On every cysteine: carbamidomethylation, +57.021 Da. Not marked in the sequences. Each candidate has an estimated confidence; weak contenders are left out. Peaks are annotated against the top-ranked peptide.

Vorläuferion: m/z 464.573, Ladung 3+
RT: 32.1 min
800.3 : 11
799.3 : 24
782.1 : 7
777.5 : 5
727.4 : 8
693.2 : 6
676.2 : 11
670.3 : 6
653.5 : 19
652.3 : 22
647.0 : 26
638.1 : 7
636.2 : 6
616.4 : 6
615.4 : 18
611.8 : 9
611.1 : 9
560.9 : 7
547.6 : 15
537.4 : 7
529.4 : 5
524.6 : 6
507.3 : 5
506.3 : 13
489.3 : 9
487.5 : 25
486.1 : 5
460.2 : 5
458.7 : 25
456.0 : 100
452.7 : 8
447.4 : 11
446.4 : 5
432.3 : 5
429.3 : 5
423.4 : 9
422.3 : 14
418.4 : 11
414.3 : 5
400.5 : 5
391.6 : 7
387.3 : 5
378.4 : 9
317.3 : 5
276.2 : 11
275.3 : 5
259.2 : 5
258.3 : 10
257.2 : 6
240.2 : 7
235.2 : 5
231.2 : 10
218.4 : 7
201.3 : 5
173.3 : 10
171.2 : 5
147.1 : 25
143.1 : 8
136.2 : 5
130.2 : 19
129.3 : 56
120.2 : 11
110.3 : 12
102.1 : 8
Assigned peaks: 147.1: y1 +K, 418.4: y4 +ASI, 547.6: y5 +E, 524.6: y10²⁺, 611.8: y12²⁺ +SS, 647.0: y13²⁺ +A, 171.2: b2 +VA, 258.3: b3 +S, 460.2: b5 +SD, 129.3: y1-H2O, 529.4: y5-H2O, 240.2: b3-H2O, 143.1: a2
Peptide: VASSDASNIEASIK
Confidence in the match: highly likely
Explained intensity: 25%; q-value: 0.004; Measured neutral mass: 1390.697 Da

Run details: Organisms in this study: Homo sapiens and Mus musculus. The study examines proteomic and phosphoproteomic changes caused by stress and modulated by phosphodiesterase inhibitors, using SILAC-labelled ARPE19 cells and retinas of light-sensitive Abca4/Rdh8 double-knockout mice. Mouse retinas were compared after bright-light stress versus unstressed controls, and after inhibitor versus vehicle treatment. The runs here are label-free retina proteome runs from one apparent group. Sample details: genotype: Abca4-/-Rdh8-/- double knockout; material: retina. The digestion used trypsin. Spectra were recorded on Orbitrap Fusion Lumos using HCD fragmentation. Fragment tolerance: 0.5 m/z.